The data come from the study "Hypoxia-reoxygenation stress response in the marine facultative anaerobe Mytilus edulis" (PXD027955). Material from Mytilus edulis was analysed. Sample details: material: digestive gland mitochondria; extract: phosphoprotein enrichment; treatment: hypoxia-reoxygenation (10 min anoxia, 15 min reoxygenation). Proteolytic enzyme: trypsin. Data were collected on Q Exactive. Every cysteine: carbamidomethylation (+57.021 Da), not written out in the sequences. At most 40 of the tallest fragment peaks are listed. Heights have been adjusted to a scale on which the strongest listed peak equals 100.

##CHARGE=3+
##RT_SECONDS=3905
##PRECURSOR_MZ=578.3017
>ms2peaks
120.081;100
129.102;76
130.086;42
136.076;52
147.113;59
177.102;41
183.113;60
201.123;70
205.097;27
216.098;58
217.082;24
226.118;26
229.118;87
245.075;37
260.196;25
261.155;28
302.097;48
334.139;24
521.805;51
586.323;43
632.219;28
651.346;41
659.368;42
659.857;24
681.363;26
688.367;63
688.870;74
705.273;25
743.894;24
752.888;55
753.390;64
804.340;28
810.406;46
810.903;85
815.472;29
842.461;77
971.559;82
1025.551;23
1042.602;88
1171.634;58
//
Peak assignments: 147.113 y1 +K, 260.196 y2 +L, 659.368 y6, 815.472 y7 +R, 971.559 y9 +GV, 1042.602 y10 +A, 521.805 y10²⁺, 1171.634 y11 +E, 586.323 y11²⁺, 659.857 y12²⁺ +F, 688.367 y13²⁺ +G, 752.888 y14²⁺ +E, 810.406 y15²⁺ +D, 229.118 b2 +LD, 129.102 y1-H2O, 130.086 y1-NH3, 651.346 y12-NH3²⁺, 201.123 a2, 177.102 internal GF-CO, 205.097 internal GF, 216.098 internal QS, 217.082 internal DE-CO, 226.118 internal PQ, 245.075 internal DE, 302.097 internal DEG, 334.139 internal EGF, 120.081 Imm-F, 688.870 y13²⁺ M+1, 753.390 y14²⁺ M+1, 810.903 y15²⁺ M+1
Rank 1: LDEGFEAGVRPQSSLK
Probability: 0.99
Mods: none
Theoretical neutral mass: 1731.8792 Da
Precursor mass error: +2.4 ppm
Bond coverage: 11 of 15
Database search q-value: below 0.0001
Observed mass: 1731.883 Da
Order not shown by the fragments: G8-V9, P11-S14